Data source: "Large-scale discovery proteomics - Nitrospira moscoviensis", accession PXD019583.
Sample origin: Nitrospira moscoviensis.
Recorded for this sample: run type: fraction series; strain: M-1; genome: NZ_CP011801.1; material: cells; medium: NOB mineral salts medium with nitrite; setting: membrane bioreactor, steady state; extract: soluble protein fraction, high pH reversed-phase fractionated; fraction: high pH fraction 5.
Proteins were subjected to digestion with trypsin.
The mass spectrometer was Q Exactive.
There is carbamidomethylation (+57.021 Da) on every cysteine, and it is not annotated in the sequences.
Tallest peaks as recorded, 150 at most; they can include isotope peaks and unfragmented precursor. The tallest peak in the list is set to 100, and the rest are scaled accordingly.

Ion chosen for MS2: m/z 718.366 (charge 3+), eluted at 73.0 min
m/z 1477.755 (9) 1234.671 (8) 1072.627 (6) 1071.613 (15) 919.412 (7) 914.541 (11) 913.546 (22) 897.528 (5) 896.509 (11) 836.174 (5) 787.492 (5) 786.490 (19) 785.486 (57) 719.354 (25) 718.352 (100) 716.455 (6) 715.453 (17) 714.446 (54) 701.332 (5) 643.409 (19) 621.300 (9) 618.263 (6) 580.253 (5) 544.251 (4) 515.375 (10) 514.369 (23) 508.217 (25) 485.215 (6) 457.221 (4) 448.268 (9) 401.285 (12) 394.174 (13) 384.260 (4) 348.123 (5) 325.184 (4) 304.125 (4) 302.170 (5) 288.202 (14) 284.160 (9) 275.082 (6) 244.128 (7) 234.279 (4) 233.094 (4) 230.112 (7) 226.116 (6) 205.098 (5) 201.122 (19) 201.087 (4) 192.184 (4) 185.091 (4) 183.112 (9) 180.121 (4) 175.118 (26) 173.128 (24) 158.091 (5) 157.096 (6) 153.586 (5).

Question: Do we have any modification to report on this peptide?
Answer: The answer is no.

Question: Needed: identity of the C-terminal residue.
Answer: Arginine, R.

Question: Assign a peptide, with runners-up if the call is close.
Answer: VTTMDKGGEYGTQAAELLLR
Confidence: high, 99%

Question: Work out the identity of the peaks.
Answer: 175.118: y1 | 288.202: y2 | 401.285: y3 | 514.369: y4 | 643.409: y5 | 714.446: y6 | 785.486: y7 | 913.546: y8 | 1071.613: y10 | 1234.671: y11 | 1477.755: y14 | 201.122: b2 | 302.170: b3 | 919.412: b9 | 158.091: y1-NH3 | 384.260: y3-NH3 | 896.509: y8-NH3 | 448.268: y8-H2O(2+) | 183.112: b2-H2O | 284.160: b3-H2O | 173.128: a2 | 201.087: int(AE) | 205.098: int(TM-CO) | 230.112: int(TQ) | 233.094: int(TM) | 244.128: int(DK) | 348.123: int(TMD) | 515.375: y4 iso1 | 715.453: y6 iso1 | 716.455: y6 iso2 | 786.490: y7 iso1 | 787.492: y7 iso2 | 914.541: y8 iso1